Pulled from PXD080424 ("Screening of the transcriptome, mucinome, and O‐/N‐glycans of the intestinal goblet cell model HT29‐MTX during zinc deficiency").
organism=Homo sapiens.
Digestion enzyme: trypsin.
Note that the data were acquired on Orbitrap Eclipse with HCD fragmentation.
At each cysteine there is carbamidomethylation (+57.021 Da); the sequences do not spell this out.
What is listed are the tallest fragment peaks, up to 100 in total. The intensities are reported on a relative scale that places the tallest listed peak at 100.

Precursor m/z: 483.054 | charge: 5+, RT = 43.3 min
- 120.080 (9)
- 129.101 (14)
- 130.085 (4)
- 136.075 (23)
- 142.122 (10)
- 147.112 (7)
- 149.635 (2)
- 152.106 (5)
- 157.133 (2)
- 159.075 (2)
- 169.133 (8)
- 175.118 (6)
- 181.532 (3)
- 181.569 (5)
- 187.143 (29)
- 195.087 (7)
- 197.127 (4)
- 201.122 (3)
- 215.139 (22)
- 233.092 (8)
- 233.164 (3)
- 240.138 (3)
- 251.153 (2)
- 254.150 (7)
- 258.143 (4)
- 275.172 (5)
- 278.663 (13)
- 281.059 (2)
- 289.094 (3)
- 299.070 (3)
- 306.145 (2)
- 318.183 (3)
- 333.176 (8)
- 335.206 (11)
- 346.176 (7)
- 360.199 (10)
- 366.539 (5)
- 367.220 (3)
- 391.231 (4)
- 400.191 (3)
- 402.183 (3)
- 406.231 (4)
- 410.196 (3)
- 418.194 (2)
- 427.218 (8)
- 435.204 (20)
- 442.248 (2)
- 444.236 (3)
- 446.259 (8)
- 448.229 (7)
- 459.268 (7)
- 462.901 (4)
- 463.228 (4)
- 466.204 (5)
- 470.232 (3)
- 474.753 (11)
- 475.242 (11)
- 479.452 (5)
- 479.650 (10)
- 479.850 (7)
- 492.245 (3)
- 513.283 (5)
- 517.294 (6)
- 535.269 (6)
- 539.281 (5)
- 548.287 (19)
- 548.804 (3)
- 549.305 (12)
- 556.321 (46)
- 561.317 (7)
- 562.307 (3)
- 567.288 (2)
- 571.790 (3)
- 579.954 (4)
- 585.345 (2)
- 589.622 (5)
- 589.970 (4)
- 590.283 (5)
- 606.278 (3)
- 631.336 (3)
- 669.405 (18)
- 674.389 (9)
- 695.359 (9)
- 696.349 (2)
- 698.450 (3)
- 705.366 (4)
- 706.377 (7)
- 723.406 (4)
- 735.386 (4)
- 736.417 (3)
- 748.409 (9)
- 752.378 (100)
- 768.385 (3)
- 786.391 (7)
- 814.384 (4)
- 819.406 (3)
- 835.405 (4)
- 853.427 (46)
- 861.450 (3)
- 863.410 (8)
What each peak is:
ion	m/z
y(1)+ +K	147.112
y(3)+ +GE	333.176
y(4)+ +L	446.259
y(5)+ +A	517.294
y(7)+++ +DK	254.150
y(10)++ +DTT	539.281
y(13)+++ +AHT	462.901
y(16)+++ +HVD	579.954
y(21)^5	444.236
b(2)+ +HG	195.087
b(5)+ +PVG	448.229
b(6)+ +L	561.317
b(7)+ +L	674.389
b(8)++ +H	406.231
b(10)++ +VD	513.283
b(11)++ +A	548.804
b(17)+++	589.622
y(1)-H2O+	129.101
y(1)-NH3+	130.085
y(2)-H2O+	258.143
precursor-H2O^5	479.452
precursor-NH3^5	479.650
precursor-NH3^5 isotope	479.850
Peptide: HGPVGLLHVDAHTDTTDKALGEK (very likely, 90%)
PTMs: none
Chemical formula: C104H167N31O35
Calculated mass: 2410.2241 Da
Explained intensity: 18%
Taxon: Homo sapiens
Observed mass: 2410.234 Da